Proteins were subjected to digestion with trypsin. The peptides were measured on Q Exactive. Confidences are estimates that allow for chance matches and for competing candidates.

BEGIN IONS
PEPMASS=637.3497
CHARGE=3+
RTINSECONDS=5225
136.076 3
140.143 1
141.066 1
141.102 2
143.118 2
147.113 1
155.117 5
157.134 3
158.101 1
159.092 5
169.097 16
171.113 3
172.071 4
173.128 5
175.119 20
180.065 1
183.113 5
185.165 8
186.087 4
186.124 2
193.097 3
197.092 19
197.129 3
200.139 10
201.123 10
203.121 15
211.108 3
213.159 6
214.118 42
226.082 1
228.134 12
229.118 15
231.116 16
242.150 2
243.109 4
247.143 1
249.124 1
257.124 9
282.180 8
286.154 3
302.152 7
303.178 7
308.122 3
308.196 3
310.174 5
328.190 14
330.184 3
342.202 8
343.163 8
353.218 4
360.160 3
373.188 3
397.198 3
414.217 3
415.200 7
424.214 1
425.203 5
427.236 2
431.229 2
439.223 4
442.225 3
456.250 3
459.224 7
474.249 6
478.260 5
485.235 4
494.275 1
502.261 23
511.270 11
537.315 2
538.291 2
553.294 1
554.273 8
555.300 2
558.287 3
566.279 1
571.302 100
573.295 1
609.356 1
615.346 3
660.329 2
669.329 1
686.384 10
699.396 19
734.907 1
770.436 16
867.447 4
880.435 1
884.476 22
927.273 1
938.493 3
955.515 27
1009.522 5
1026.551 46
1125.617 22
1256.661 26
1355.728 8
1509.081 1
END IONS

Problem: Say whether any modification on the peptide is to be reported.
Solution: Modifications to report: none.

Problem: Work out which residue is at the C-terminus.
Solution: R = arginine.

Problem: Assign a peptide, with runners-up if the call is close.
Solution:
- VNLDLVMVAANAKPPVCR (0.99)

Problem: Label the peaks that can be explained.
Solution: y1 = 175.119; y4 = 474.249; y5 = 571.302; y5²⁺ = 286.154; y6 = 699.396; y7 = 770.436; y9²⁺ = 478.260; y11 = 1125.617; y12 = 1256.661; y13 = 1355.728; y14²⁺ = 734.907; b2 = 214.118; b4 = 442.225; y4-NH3²⁺ = 229.118; y5-NH3 = 554.273; y8-NH3 = 867.447; b2-NH3 = 197.092; b3-NH3 = 310.174; b4-H2O = 424.214; b4-NH3 = 425.203; b5-NH3 = 538.291; b9-NH3 = 938.493; a2 = 186.124; precursor²⁺ = 955.515; VA-CO internal = 143.118; VA internal = 171.113; LV-CO internal = 185.165; AN internal = 186.087; PV internal = 197.129; AK internal = 200.139; VM-CO internal = 203.121; LV internal = 213.159; NL internal = 228.134; VM internal = 231.116; VAA internal = 242.150; AAN internal = 257.124; MVA internal = 302.152; VMV internal = 330.184; LDL internal = 342.202; NLD internal = 343.163; MVAA internal = 373.188; DLVM internal = 459.224